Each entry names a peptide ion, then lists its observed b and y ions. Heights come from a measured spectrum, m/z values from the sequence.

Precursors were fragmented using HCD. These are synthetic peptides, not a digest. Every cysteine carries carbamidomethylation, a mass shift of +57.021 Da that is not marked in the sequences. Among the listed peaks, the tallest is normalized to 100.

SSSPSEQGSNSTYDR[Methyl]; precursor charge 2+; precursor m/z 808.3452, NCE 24
189.135 2 y1
304.162 2 y2
446.188 1 b5
467.225 2 y3
568.273 2 y4
575.231 5 b6
655.305 4 y5
677.797 100 y12 2+
703.289 6 b7
721.313 37 y13 2+
760.311 1 b8
764.829 1 y14 2+
769.348 4 y6
856.380 5 y7
913.401 20 y8
961.386 1 b10
1041.460 12 y9
1170.502 3 y10
1257.534 2 y11
1354.587 4 y12

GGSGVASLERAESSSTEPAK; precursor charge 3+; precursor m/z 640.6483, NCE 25
202.082 3 b3
259.104 3 b4
315.203 4 y3
358.172 9 b5
429.209 3 b6
557.778 2 b12 2+
581.789 3 y11 2+
632.325 1 y6
646.310 7 y12 2+
702.852 9 y13 2+
719.357 2 y7
746.368 38 y14 2+
781.886 100 y15 2+
806.389 5 y8
831.421 12 y16 2+
859.931 14 y17 2+
903.447 3 y18 2+

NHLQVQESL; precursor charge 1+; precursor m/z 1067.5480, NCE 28
252.109 50 b2
365.193 64 b3
476.235 22 y4
493.252 100 b4
575.304 20 y5
592.320 95 b5
703.362 21 y6
720.379 43 b6
816.446 9 y7
849.421 64 b7
936.453 41 b8
953.505 16 y8

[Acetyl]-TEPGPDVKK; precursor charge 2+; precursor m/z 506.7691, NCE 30
147.113 6 y1
273.108 1 b2
275.208 4 y2
293.682 1 y5 2+
322.192 2 y6 2+
370.719 100 y7 2+
374.276 7 y3
435.240 5 y8 2+
586.356 5 y5
643.377 8 y6
740.430 55 y7
869.473 2 y8

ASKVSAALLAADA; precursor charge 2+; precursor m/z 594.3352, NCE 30
159.076 11 b2
205.082 62 y2
276.119 18 y3
287.171 5 b3
347.156 13 y4
364.719 20 b8 2+
386.240 8 b4
421.261 65 b9 2+
456.779 27 b10 2+
460.240 8 y5
473.272 3 b5
492.298 3 b11 2+
544.309 11 b6
549.811 3 b12 2+
573.324 2 y6
615.346 21 b7
728.430 100 b8
841.514 43 b9
912.551 22 b10
983.588 7 b11

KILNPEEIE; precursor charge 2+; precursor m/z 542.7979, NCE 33
148.060 86 y1
242.186 5 b2
261.145 31 y2
348.208 4 b6 2+
355.270 15 b3
469.313 23 b4
616.282 13 y5
695.409 28 b6
824.451 100 b7
937.535 22 b8

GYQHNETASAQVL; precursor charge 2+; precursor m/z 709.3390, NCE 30
132.102 17 y1
221.092 5 b2
231.170 70 y2
359.229 7 y3
415.675 5 b7 2+
451.194 12 b8 2+
486.210 37 b4
494.710 49 b9 2+
530.228 42 b10 2+
594.257 34 b11 2+
600.253 15 b5
643.792 27 b12 2+
729.295 29 b6
830.343 26 b7
901.380 66 b8
988.412 42 b9
1059.449 62 b10
1187.508 100 b11

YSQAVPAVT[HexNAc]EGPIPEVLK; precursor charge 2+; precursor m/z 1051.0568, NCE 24
260.197 1 y2
359.265 2 y3
379.161 6 b3
450.198 35 b4
549.267 100 b5
585.361 13 y5
646.320 2 b6
717.357 2 b7
776.927 8 y13 2+
795.497 2 y7
816.425 7 b8
826.461 2 y14 2+
852.519 6 y8
981.562 3 y9
1285.689 4 y10
1384.757 2 y11
1552.847 66 y13
1651.915 2 y14